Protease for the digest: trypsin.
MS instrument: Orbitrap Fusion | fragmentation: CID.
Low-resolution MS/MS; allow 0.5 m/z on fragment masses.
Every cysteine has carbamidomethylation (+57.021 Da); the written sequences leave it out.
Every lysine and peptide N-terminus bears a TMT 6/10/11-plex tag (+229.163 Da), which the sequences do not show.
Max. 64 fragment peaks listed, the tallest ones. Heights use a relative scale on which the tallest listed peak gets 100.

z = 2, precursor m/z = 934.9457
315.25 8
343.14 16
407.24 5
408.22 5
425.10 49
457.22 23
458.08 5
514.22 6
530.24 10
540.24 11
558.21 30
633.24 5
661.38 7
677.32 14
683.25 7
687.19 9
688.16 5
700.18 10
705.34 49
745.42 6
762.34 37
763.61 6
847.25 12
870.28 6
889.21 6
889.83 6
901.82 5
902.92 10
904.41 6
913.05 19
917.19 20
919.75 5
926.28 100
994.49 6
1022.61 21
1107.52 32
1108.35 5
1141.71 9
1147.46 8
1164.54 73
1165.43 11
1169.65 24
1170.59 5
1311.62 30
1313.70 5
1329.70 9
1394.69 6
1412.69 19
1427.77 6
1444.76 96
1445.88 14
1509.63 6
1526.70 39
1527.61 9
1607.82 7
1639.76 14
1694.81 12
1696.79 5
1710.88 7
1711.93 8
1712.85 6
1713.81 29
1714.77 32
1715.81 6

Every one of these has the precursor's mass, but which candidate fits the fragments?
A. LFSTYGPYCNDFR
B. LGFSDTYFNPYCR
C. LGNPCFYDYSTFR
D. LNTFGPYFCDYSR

It is D, LNTFGPYFCDYSR. Matching b and y ions: 4 for A, 5 for B, 5 for C and 21 for D.

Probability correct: 99%
Peak assignments:
ion	m/z
a1	315.25
b1	343.14
y3-H2O	407.24
y3-NH3	408.22
y3	425.10
b2	457.22
b2 iso1	458.08
a3	530.24
y4	540.24
b3	558.21
a4	677.32
y5-NH3	683.25
b4-H2O	687.19
b4-H2O iso1	688.16
y5	700.18
b4	705.34
b5-NH3	745.42
b5	762.34
y6	847.25
precursor-H2O 2+	926.28
b7	1022.61
y8	1107.52
y8 iso1	1108.35
a8	1141.71
y9-NH3	1147.46
y9	1164.54
y9 iso1	1165.43
b8	1169.65
b8 iso1	1170.59
y10	1311.62
b9	1329.70
y11-H2O	1394.69
y11	1412.69
b10-NH3	1427.77
b10	1444.76
b10 iso1	1445.88
y12-NH3	1509.63
y12	1526.70
y12 iso1	1527.61
b11	1607.82
b12	1694.81